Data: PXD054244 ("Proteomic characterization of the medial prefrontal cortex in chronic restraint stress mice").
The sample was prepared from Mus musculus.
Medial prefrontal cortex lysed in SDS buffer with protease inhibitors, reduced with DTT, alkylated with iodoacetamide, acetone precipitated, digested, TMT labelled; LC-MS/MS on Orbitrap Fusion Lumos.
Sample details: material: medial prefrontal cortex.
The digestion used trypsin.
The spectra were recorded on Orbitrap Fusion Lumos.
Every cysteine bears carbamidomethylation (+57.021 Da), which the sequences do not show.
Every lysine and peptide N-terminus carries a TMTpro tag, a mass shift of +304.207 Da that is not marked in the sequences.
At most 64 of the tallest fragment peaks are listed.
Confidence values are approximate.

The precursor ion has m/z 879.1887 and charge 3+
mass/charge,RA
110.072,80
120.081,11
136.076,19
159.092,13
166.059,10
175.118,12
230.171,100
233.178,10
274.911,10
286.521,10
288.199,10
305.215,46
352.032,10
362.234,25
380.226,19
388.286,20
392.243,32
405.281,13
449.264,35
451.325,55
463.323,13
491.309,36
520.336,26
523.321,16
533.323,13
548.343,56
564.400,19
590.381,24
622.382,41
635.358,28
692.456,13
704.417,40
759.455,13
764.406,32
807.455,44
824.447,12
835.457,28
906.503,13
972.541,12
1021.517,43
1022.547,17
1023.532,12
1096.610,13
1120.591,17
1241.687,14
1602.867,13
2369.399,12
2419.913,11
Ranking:
- SVVNMADVIYKDQLK (near certain)
Mods: only the fixed ones
Mass error: +7.8 ppm
Matched intensity: 31%
Bonds covered: 11 of 14
Protein: Disintegrin and metalloproteinase domain-containing protein 22 (Adam22, Q9R1V6)
Location: 266-280
Taxon: Mus musculus
Precursor neutral mass: 2634.544 Da
Annotation:
- 451.325: y1
- 564.400: y2
- 692.456: y3
- 392.243: b1
- 491.309: b2
- 590.381: b3
- 704.417: b4
- 835.457: b5
- 906.503: b6
- 1021.517: b7
- 1120.591: b8
- 972.541: b12++
- 463.323: a2
- 136.076: immonium Y